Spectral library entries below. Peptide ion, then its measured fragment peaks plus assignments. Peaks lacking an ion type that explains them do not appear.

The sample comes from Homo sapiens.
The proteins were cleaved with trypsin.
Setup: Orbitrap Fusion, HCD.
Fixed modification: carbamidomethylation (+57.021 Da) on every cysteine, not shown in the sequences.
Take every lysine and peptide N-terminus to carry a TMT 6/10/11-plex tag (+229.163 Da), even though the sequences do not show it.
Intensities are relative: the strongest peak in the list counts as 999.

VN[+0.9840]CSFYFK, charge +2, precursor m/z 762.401
120.080	78	F immonium
136.075	69	Y immonium
230.169	999	whole tag
301.242	214	a1+
329.237	225	b1+
376.275	296	y1+
444.264	776	b2+
523.342	182	y2+
604.290	52	b3+
686.405	141	y3+
691.327	43	b4+
810.395	52	a5+
833.472	75	y4+
838.396	65	b5+
920.503	83	y5+
973.456	57	a6+
1001.459	60	b6+
1080.535	306	y6+
1195.560	192	y7+
Conf.: 0.99

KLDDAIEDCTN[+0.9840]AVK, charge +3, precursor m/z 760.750
133.043	65	C(cam) immonium
230.170	411	whole tag
294.217	44	b1++
376.275	455	y1+
408.273	308	b3++
465.786	999	b4++
475.344	267	y2+
501.304	446	b5++
546.380	691	y3+
557.847	201	b6++
587.427	65	b1+
622.367	193	b7++
644.380	62	y4-NH3+
661.409	319	y4+
679.880	374	b8++
762.456	157	y5+
815.538	45	b3+
867.932	73	b11++
922.486	99	y6+
930.564	202	b4+
1001.602	134	b5+
1037.513	87	y7+
1114.685	61	b6+
1166.559	81	y8+
1358.766	60	b8+
Conf.: 0.99

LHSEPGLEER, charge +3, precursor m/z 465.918
155.081	248	int PG
158.092	128	y1-NH3+
175.118	457	y1+
230.169	418	whole tag
240.659	933	b2++
268.165	99	int PGL
275.170	565	b3-H2O++
284.175	350	b3++
287.134	62	y2-NH3+
304.161	459	y2+
315.259	260	a1+
339.690	188	b4-H2O++
343.253	822	b1+
348.697	82	b4++
350.684	216	y6++
397.209	113	int EPGL
433.202	141	y3+
452.314	168	a2+
480.312	576	b2+
546.285	150	y4+
549.334	100	b3-H2O+
567.346	227	b3+
603.307	786	y5+
668.388	110	a4+
683.327	92	y6-NH3+
696.386	162	b4+
700.360	999	y6+
811.387	76	y7-H2O+
Conf.: 0.99

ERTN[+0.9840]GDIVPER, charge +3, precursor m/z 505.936
158.092	158	y1-NH3+
175.119	999	y1+
230.170	653	whole tag
331.218	91	a1+
366.197	162	b4++
384.187	119	y3-NH3+
401.214	253	y3+
452.222	519	b6++
482.273	102	y4-H2O+
500.279	114	y4+
508.763	78	b7++
558.300	83	b8++
613.373	135	y5+
785.411	96	y7+
886.410	131	b6-NH3+
Conf.: 0.95

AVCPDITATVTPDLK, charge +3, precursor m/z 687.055
133.043	51	C(cam) immonium
145.097	63	int TA-CO
173.092	58	int TA
173.128	64	int TV-CO
185.091	73	int PD-CO
201.122	120	int TV
213.086	363	int PD
230.170	326	whole tag
301.206	82	b1+
351.222	112	y4++
376.275	367	y1+
400.274	253	b2+
489.359	521	y2+
560.304	619	b3+
604.386	177	y3+
701.438	669	y4+
772.384	999	b5+
802.487	319	y5+
885.471	269	b6+
901.554	54	y6+
986.516	89	b7+
1140.588	109	b9-H2O+
Conf.: 0.99